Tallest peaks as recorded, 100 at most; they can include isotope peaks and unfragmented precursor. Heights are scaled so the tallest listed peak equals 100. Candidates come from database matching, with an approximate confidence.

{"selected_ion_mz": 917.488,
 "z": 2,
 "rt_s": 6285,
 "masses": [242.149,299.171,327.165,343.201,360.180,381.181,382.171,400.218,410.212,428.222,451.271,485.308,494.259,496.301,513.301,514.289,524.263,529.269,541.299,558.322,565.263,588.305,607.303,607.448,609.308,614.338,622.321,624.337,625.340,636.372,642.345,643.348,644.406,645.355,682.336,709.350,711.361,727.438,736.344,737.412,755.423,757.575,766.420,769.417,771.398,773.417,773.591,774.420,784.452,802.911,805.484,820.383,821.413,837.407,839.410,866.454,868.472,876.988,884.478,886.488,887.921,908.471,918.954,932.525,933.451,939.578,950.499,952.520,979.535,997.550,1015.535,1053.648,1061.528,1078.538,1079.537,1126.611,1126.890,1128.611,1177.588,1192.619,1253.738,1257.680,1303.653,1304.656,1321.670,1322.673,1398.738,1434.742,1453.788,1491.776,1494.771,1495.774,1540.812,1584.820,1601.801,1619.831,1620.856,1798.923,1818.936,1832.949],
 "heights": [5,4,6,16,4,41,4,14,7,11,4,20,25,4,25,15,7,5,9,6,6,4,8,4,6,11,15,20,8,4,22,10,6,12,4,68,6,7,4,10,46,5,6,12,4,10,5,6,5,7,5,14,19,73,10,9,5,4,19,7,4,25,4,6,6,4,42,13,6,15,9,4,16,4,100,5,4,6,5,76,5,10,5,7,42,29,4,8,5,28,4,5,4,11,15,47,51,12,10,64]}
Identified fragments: 381.181: y(3)+, 494.259: y(4)+, 622.321: y(5)+, 709.350: y(6)+, 837.407: y(7)+, 950.499: y(8)+, 1079.537: y(9)+, 1192.619: y(10)+, 1321.670: y(11)+, 1434.742: y(12)+, 1491.776: y(13)+, 1619.831: y(14)+, 343.201: b(3)+, 400.218: b(4)+, 513.301: b(5)+, 642.345: b(6)+, 755.423: b(7)+, 884.478: b(8)+, 997.550: b(9)+, 1453.788: b(13)+, 1540.812: b(14)+, 558.322: y(5)-CH4SO+, 645.355: y(6)-CH4SO+, 773.417: y(7)-CH4SO+, 820.383: y(7)-NH3+, 933.451: y(8)-NH3+, 1015.535: y(9)-CH4SO+, 1061.528: y(9)-H2O+, 588.305: y(10)-NH3++, 1303.653: y(11)-H2O+, 1304.656: y(11)-NH3+, 1601.801: y(14)-H2O+, 624.337: b(6)-H2O+, 737.412: b(7)-H2O+, 866.454: b(8)-H2O+, 979.535: b(9)-H2O+, 485.308: a(5)+, 727.438: a(7)+, 908.471: p-H2O++, 242.149: internal-LQ, 299.171: internal-LQG, 625.340: b(6)-H2O+ isotope, 643.348: b(6)+ isotope, 774.420: y(7)-CH4SO+ isotope, 1322.673: y(11)+ isotope
ID: TLQGLEIELQSQLSM[Oxidation]K (prob. 0.50); or TIQGLEIELQSQLSM[Oxidation]K (prob. 0.50)
Precursor neutral mass: 1832.961 Da

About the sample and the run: The sample was obtained from Homo sapiens. Experimental condition: material: esophageal biopsy. Cleavage enzyme: trypsin. What were the spectra measured on? timsTOF Pro 2.